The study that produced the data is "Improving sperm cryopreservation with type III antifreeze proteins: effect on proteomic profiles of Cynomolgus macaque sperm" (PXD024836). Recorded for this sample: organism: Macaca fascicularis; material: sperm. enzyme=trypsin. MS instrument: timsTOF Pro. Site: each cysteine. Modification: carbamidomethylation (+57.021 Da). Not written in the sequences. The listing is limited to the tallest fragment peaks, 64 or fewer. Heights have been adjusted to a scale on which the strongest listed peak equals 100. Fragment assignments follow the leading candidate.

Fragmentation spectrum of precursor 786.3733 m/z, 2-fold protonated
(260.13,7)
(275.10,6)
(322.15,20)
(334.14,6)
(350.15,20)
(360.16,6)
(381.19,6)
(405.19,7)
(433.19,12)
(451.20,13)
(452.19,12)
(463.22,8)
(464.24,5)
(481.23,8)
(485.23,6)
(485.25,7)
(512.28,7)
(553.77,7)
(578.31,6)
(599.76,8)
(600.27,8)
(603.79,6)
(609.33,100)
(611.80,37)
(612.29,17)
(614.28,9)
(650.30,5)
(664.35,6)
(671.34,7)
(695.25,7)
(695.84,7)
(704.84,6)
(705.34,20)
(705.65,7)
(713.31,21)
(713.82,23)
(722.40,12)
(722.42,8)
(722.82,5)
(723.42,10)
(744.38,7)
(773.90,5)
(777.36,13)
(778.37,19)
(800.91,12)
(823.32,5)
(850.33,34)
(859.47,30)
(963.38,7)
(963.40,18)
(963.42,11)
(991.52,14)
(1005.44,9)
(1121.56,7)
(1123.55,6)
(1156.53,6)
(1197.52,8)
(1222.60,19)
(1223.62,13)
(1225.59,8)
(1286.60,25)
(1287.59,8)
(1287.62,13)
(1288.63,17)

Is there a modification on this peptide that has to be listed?
None to report.

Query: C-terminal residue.
K, that is, lysine.

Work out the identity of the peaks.
a_2 (322.15); b_2 (350.15); b_3-H2O (433.19); b_3 (451.20); int(PHVE) (463.22); y_4 (512.28); y_5 (609.33); y_10++ (611.80); b_5-H2O (695.25); y_11-H2O++ (695.84); y_11++ (704.84); b_11++ (713.31); b_11++ isotope (713.82); y_6 (722.42); p-H2O++ (777.36); b_6 (850.33); y_7 (859.47); b_7 (963.42); y_9 (1121.56); b_9 (1197.52); y_10 (1222.60)

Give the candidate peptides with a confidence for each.
YWTMMHIPHVEK
Confidence: almost certain, 99%

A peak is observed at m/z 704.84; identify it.
m/z 704.84 is due to y_11++, that is, the last 11 residues (WTMMHIPHVEK), charge 2+.

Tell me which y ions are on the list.
y4, y5, y6, y7, y9, y10 and y11.

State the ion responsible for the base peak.
The peak at m/z 609.33 belongs to y_5, i.e. the last 5 residues (PHVEK), charge 1+.